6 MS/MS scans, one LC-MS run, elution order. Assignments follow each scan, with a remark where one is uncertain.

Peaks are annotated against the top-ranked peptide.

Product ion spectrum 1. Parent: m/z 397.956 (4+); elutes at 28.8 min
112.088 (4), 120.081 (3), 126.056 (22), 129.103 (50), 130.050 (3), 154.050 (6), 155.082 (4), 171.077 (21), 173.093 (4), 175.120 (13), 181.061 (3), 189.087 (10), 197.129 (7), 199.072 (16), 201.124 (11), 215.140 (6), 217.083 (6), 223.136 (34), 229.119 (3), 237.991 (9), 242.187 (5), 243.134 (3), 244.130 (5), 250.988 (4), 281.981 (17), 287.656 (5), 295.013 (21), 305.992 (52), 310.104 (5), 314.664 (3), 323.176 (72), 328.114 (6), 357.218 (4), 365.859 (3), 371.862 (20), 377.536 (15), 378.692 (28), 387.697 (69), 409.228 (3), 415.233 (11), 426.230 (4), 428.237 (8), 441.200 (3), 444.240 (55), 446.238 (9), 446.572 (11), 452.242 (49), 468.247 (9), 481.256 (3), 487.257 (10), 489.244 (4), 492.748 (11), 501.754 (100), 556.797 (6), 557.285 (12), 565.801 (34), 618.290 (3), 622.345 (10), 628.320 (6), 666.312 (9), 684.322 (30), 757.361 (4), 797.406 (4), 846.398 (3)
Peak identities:
112.088 imm. R-NH3
175.120 y_1
189.087 a_2
199.072 b_2-H2O
201.124 internal-DL-CO
215.140 internal-Q(deam)L-CO
217.083 b_2
223.136 y_3^2
229.119 internal-DL
242.187 internal-LK
243.134 internal-Q(deam)L
244.130 internal-KD
287.656 y_4^2
314.664 y_5-NH3^2
323.176 y_5^2
328.114 b_3-H2O
377.536 y_9^3
378.692 y_6-H2O^2
387.697 y_6^2
415.233 y_10^3
428.237 y_3-NH3
441.200 b_4-H2O
444.240 y_7^2
487.257 y_12^3
492.748 y_8-H2O^2
501.754 y_8^2
556.797 y_9-H2O^2
557.285 y_4-NH3
565.801 y_9^2
622.345 y_10^2
628.320 y_5-NH3
684.322 b_6-H2O
757.361 y_6-NH3
797.406 b_7-H2O
Sequence: ESQ(deam)LKDLEAENRR
Confidence in the match: near certain
Modifications: deamidation on Q3
Elemental formula: C64H109N21O26

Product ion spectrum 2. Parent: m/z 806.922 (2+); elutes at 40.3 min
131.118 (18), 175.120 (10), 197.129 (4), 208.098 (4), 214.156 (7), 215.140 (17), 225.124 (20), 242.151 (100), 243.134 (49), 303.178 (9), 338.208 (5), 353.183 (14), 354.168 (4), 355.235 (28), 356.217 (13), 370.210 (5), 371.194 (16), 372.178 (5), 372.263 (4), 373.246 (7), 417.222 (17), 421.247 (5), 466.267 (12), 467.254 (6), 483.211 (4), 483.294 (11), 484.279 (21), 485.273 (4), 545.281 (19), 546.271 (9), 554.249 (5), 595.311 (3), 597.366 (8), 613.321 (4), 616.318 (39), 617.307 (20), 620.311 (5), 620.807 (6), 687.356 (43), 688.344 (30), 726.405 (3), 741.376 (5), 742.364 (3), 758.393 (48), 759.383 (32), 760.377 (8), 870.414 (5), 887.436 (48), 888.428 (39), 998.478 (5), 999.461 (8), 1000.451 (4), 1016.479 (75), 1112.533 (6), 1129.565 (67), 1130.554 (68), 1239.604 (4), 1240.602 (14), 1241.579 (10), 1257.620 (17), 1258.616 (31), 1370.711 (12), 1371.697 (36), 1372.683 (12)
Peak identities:
175.120 y_1
214.156 a_2
215.140 internal-LQ(deam)-CO
225.124 b_2-NH3
242.151 b_2
243.134 internal-LQ(deam)
303.178 y_2
338.208 b_3-NH3
354.168 internal-Q(deam)LE-H2O
355.235 b_3
356.217 internal-LQ(deam)L
371.194 internal-QLQ(deam)
372.178 internal-Q(deam)LE
417.222 y_3
466.267 b_4-H2O
467.254 b_4-NH3
484.279 b_4
545.281 y_4
597.366 b_5
616.318 y_5
620.807 y_11-H2O^2
687.356 y_6
726.405 b_6
758.393 y_7
870.414 y_8-NH3
887.436 y_8
999.461 y_9-NH3
1016.479 y_9
1112.533 y_10-NH3
1129.565 y_10
1240.602 y_11-H2O
1241.579 y_11-NH3
1258.616 y_11
1371.697 y_12
Sequence: LQLQ(deam)LEEAAAQNQR
Confidence in the match: very likely
Runners-up: LQ(deam)LQLEEAAAQNQR (long shot)
The doubt is over which residue is modified.
Modifications: deamidation on Q4
Elemental formula: C67H113N21O25

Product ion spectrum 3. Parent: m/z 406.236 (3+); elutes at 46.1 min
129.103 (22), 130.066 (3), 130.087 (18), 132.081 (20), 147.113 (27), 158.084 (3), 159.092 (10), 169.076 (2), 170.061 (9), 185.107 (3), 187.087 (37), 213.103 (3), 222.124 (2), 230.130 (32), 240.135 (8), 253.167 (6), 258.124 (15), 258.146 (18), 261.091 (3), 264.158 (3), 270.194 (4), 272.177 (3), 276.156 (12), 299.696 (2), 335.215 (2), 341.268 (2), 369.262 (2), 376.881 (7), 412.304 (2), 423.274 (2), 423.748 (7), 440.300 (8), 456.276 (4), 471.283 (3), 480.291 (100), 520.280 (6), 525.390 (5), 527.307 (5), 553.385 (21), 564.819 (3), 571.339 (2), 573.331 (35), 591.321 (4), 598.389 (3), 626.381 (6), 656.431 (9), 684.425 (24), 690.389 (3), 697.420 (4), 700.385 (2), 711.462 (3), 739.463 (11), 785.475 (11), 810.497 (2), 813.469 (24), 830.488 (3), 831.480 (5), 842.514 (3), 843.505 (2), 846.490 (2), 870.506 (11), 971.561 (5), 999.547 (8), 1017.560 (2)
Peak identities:
129.103 y_1-H2O
130.066 y_2-NH3^2
130.087 y_1-NH3
147.113 y_1
159.092 imm. W
230.130 a_2
258.124 b_2
258.146 y_2-H2O
261.091 internal-ME
264.158 b_4^2
270.194 internal-IR
276.156 y_2
369.262 internal-IRV
423.748 y_7^2
440.300 internal-IRVA
456.276 internal-WIR
480.291 y_8^2
520.280 y_4
527.307 b_4
564.819 y_9-NH3^2
573.331 y_9^2
591.321 y_5
598.389 a_5
626.381 b_5
690.389 y_6
697.420 b_6
810.497 b_7
846.490 y_7
Sequence: AWIRVALMEK
Confidence in the match: near certain
Modifications: none
Elemental formula: C56H93N15O13S

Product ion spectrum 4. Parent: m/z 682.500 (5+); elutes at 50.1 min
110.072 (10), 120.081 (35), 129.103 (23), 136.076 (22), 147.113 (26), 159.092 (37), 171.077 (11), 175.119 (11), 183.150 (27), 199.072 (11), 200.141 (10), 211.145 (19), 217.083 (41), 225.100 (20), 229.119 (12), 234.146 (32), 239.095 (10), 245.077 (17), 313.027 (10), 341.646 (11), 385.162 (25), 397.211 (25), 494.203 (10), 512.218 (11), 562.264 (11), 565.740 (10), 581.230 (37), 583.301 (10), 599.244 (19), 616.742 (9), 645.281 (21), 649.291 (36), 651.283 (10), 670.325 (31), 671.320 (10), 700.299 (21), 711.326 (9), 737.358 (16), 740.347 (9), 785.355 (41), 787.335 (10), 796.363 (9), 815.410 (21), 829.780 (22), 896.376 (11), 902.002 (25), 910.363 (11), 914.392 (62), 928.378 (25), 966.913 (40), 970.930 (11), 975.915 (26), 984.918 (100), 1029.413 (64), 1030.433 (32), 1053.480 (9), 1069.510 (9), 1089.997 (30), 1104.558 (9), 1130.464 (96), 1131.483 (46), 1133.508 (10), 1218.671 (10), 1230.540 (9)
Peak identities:
110.072 imm. H
129.103 y_1-H2O
136.076 imm. Y
147.113 y_1
159.092 imm. W
183.150 internal-LP-CO
199.072 internal-ES-H2O
211.145 internal-LP
217.083 internal-ES
225.100 b_2
234.146 y_2
245.077 internal-ED
341.646 b_7-H2O^2
385.162 b_8-H2O^2
397.211 y_3
494.203 b_5-H2O
512.218 b_5
565.740 y_9^2
581.230 b_6-H2O
583.301 y_4
599.244 b_6
616.742 b_12^2
670.325 y_5
700.299 b_7
711.326 y_12-H2O^2
785.355 y_6
787.335 b_8
896.376 y_7-H2O
914.392 y_7
928.378 b_17^2
975.915 b_18-H2O^2
984.918 b_18^2
1029.413 y_8
1089.997 b_20^2
1130.464 y_9
Sequence: HSAESSTSEDNSPEHPYLPLVTDEDSWYSK picked at isotope +1
Confidence in the match: very likely
Modifications: none
Elemental formula: C147H211N37O57

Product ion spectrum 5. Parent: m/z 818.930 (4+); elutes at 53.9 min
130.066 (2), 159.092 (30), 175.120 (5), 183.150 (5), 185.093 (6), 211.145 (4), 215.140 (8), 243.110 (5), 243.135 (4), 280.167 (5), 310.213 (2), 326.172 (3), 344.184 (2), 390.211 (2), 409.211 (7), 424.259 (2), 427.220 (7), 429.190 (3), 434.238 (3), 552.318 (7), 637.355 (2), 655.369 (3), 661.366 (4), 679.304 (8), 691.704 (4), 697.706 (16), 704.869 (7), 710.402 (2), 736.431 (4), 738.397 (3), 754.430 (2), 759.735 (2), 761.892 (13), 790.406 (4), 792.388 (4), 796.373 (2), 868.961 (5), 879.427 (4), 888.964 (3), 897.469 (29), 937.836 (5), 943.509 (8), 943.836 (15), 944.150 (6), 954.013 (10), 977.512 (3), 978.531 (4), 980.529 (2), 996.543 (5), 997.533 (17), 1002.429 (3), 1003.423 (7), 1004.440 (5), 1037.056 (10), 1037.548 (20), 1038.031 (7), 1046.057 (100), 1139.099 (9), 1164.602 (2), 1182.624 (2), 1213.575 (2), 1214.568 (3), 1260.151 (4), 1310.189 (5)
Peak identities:
159.092 imm. W
175.120 y_1
183.150 internal-PL-CO
185.093 internal-PS
211.145 internal-PL
215.140 a_2
243.110 internal-NQ
243.135 b_2
310.213 internal-PLV
326.172 b_3-H2O
344.184 b_3
424.259 internal-PLVN
427.220 b_4-H2O
429.190 internal-NQW
552.318 internal-PLVNQ
637.355 b_6-H2O
655.369 b_6
697.706 y_20^3
704.869 y_13^2
736.431 b_7-H2O
738.397 internal-PLVNQW
759.735 y_21^3
761.892 y_14^2
868.961 y_16^2
888.964 y_17-NH3^2
897.469 y_17^2
943.509 y_26^3
943.836 y_26^3 M+1
954.013 y_18^2
978.531 b_9-H2O
996.543 b_9
997.533 y_19^2
1037.056 y_20-H2O^2
1037.548 y_20-NH3^2
1046.057 y_20^2
1139.099 y_21^2
1164.602 b_10-H2O
1182.624 b_10
1260.151 y_23^2
Sequence: ELTTPLVNQWPSLGTLNGAEGASNSKLYRR
Confidence in the match: very likely
Modifications: none
Elemental formula: C143H230N42O46

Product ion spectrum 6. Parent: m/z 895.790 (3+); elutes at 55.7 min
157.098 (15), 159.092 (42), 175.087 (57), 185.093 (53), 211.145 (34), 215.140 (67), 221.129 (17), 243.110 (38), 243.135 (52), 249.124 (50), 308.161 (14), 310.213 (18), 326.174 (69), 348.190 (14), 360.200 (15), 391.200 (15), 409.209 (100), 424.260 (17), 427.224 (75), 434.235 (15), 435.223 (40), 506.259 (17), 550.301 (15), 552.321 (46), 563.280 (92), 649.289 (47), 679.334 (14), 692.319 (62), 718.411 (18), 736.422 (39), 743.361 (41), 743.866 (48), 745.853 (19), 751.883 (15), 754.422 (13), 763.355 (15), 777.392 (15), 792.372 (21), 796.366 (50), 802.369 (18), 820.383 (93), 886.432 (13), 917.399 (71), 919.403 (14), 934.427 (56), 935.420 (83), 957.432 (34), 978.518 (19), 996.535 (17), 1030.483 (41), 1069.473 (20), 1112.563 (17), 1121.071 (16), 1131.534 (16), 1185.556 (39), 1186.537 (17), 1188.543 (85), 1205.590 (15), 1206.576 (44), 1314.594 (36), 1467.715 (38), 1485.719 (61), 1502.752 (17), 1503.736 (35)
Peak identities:
157.098 internal-PS-CO
159.092 imm. W
185.093 internal-PS
211.145 internal-PL
215.140 a_2
243.110 internal-NQ
243.135 b_2
310.213 internal-PLV
326.174 b_3-H2O
348.190 y_3
424.260 internal-PLVN
427.224 b_4-H2O
435.223 y_4
506.259 y_5
563.280 y_6
692.319 y_7
736.422 b_7-H2O
743.361 y_16-H2O^2
743.866 y_16-NH3^2
754.422 b_7
763.355 y_8
802.369 y_9-H2O
820.383 y_9
917.399 y_10-H2O
935.420 y_10
978.518 b_9-H2O
996.535 b_9
1030.483 y_11-H2O
1112.563 y_22-NH3^2
1121.071 y_22^2
1131.534 y_12-H2O
1188.543 y_13-H2O
1206.576 y_13
1485.719 y_16-H2O
1503.736 y_16
Sequence: ELTTPLVNQWPSLGTLN(deam)GAEGASNSK
Confidence in the match: likely
Runners-up: ELTTPLVNQWPSLGTLNGAEGASNSK picked at isotope +1 (long shot); ELTTPLVN(deam)QWPSLGTLNGAEGASNSK (long shot)

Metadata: Species of origin: Homo sapiens. Protein cleavage by trypsin. Fragmentation technique: HCD.